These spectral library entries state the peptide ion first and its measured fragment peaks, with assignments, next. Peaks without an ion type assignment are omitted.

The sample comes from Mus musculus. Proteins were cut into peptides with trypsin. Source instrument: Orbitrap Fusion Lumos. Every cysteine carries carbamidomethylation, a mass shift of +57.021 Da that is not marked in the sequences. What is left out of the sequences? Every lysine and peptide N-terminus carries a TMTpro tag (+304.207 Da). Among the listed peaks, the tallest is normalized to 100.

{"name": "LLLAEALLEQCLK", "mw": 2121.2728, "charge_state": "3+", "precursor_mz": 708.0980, "mz_values": [173.092,199.180,201.087,215.139,227.175,240.098,243.134,258.108,272.124,305.214,390.303,418.298,451.319,531.382,564.404,644.466,715.503,724.434,834.482,835.466,844.545,852.492,887.590,915.582,963.522,981.534,1000.672,1028.665,1094.620,1141.748,1270.794], "intensity_values": [2,3,16,6,4,7,9,5,4,18,4,22,87,33,42,67,78,30,2,10,92,11,2,100,5,13,3,24,4,3,3], "annotation": ["internal AE-CO","internal LL-CO","internal AE","internal LE-CO","internal LL","internal EQ-H2O","internal LE","internal EQ","internal AEA","tag ion","a1","b1","y1","b2","y2","b3","b4","y3","y4-H2O","y4-NH3","b5","y4","a6","b6","y5-H2O","y5","a7","b7","y6","b8","b9"]}
ID confidence: very high, 99%